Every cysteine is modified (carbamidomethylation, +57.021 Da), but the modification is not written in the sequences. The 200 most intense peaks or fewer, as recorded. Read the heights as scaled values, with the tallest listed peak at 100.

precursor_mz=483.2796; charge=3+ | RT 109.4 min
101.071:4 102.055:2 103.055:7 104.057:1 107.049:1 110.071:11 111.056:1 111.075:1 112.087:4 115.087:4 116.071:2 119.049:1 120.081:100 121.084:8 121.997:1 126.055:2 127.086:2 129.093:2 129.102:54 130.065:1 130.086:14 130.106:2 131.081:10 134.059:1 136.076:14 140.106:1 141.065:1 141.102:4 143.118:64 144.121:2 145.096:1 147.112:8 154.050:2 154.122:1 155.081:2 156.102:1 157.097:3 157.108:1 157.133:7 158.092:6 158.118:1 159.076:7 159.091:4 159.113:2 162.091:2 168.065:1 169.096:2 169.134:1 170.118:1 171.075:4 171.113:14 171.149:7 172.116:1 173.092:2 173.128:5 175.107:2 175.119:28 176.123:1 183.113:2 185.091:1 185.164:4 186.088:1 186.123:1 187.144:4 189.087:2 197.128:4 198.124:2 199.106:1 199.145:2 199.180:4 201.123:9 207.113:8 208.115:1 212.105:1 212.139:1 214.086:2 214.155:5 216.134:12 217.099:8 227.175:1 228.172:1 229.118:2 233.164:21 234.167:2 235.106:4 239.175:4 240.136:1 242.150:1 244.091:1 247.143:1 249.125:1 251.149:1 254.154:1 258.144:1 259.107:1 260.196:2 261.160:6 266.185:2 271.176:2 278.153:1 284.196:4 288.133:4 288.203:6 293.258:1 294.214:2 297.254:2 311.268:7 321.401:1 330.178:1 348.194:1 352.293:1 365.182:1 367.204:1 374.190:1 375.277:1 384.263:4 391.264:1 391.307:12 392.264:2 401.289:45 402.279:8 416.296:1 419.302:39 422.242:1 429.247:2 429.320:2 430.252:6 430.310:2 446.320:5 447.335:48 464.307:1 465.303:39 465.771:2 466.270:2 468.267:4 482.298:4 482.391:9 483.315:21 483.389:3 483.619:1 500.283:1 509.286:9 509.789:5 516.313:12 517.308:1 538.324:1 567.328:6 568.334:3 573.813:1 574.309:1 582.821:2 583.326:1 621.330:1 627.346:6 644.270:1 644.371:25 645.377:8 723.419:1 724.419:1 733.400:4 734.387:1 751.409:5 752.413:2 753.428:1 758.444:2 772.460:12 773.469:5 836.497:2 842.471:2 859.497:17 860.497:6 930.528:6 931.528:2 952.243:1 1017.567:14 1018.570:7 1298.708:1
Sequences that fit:
1) GLLFSASKQDLLR, 99%
PTMs: none
Chemical formula: C65H110N18O19
Monoisotopic mass: 1446.8195 Da
Precursor error: -1.7 ppm
Bonds covered: 11 of 12
Source protein: SEC14-like protein 2 (SEC14L2, O76054)
Species: Homo sapiens
Neutral mass: 1446.817 Da
Order not shown by the fragments: G1-L2
Peak labels: 175.119 y1 +R, 288.203 y2 +L, 401.289 y3 +L, 516.313 y4 +D, 644.371 y5 +Q, 772.460 y6 +K, 859.497 y7 +S, 430.252 y7^2, 930.528 y8 +A, 465.771 y8^2, 1017.567 y9 +S, 509.286 y9^2, 582.821 y10^2 +F, 171.113 b2 +GL, 284.196 b3 +L, 157.108 y1-H2O, 158.092 y1-NH3, 271.176 y2-NH3, 384.263 y3-NH3, 627.346 y5-NH3, 842.471 y7-NH3, 573.813 y10-H2O^2, 266.185 b3-H2O, 500.283 b5-H2O, 143.118 a2, 724.419 prec^2, 131.081 internal-SA-CO, 141.065 internal-SA-H2O, 159.076 internal-SA, 198.124 internal-SK-H2O, 199.180 internal-LL-CO, 201.123 internal-DL-CO, 207.113 internal-FS-CO, 216.134 internal-SK, 217.099 internal-FS-H2O, 227.175 internal-LL, 229.118 internal-DL, 233.164 internal-LF-CO, 235.106 internal-FS, 244.091 internal-QD, 261.160 internal-LF, 330.178 internal-LFS-H2O, 348.194 internal-LFS, 101.071 immonium Q, 112.087 immonium R-NH3, 120.081 immonium F, 121.084 immonium F iso1, 144.121 a2 iso1, 172.116 b2 iso1, 176.123 y1 iso1, 208.115 internal-FS-CO iso1, 234.167 internal-LF-CO iso1, 466.270 y8^2 iso1, 509.789 y9^2 iso1, 583.326 y10^2 iso1, 645.377 y5 iso1, 773.469 y6 iso1, 860.497 y7 iso1, 931.528 y8 iso1, 1018.570 y9 iso1

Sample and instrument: The analysed material came from Homo sapiens. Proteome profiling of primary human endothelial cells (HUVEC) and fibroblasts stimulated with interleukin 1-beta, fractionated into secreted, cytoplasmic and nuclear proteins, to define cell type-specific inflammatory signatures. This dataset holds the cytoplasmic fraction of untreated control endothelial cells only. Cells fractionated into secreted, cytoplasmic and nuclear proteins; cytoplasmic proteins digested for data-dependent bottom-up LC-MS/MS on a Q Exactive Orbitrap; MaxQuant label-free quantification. The digest was prepared with trypsin. Method used for fragmentation: HCD.